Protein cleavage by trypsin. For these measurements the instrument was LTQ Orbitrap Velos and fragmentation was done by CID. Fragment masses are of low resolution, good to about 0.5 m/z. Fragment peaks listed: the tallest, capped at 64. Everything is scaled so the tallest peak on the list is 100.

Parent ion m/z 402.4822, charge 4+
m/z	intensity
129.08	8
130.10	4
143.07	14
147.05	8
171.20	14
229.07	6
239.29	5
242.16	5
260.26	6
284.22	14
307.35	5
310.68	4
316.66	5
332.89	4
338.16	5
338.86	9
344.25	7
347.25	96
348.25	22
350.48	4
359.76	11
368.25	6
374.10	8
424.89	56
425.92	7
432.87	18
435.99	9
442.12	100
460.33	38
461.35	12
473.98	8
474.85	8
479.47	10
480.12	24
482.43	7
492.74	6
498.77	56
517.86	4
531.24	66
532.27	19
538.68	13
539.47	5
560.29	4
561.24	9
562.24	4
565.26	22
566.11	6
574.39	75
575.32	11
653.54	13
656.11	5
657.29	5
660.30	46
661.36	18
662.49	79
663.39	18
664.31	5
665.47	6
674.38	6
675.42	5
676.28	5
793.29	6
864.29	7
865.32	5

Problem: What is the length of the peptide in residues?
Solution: It contains 15 residues.

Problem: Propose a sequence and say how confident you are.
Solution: LGIPSKHDVEALSIK
Conf.: secure, 99%

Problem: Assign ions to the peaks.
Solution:
129.08 → y1-H2O
143.07 → a2
147.05 → y1
171.20 → b2
242.16 → y2-H2O
260.26 → y2
284.22 → b3
347.25 → y3
359.76 → b10³⁺
424.89 → b8²⁺
442.12 → y12³⁺
460.33 → y4
461.35 → y4 M+1
498.77 → y14³⁺
531.24 → y5
532.27 → y5 M+1
538.68 → b10²⁺
565.26 → b11-H2O²⁺
574.39 → b11²⁺
653.54 → y12-H2O²⁺
660.30 → y6
661.36 → y6 M+1
662.49 → y12²⁺
674.38 → b13²⁺